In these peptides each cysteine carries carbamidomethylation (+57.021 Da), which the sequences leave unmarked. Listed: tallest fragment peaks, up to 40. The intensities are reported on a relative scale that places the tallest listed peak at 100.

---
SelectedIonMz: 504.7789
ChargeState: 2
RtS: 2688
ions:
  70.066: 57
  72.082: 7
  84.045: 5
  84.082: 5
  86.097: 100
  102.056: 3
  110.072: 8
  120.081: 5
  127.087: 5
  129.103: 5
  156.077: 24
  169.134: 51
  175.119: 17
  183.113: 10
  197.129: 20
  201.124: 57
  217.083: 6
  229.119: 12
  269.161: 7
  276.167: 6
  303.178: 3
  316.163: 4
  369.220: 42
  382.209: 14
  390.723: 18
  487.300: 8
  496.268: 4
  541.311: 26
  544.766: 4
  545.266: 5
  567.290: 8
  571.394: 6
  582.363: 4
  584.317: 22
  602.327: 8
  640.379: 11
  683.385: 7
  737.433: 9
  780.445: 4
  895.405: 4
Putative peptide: DLPVGSK[+43.0058]IH - fairly high, 90%
Mass error: +3.2 ppm
Matched intensity: 68%
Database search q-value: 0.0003
Taxon: Methanococcus maripaludis
Ion assignments: 70.07 is Imm-P, 72.08 is Imm-V, 86.10 is Imm-L/I, 110.07 is Imm-H, 156.08 is y1, 169.13 is internal-PV-CO, 197.13 is internal-PV, 201.12 is a2, 229.12 is b2, 269.16 is y2, 316.16 is internal-GSK[+43.0058], 382.21 is y7-NH3(2+), 390.72 is y7(2+), 496.27 is precursor-NH3(2+), 567.29 is y5-NH3, 584.32 is y5, 683.39 is y6, 780.45 is y7

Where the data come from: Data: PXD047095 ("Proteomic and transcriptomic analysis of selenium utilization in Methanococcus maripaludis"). Organism of origin: Methanococcus maripaludis. Sample conditions: strain: JJ (DSM 2067); genome: CP026606; material: cells; medium: McSe medium. The digesting enzyme was trypsin. The instrument in this experiment was Q Exactive; ions were fragmented by HCD.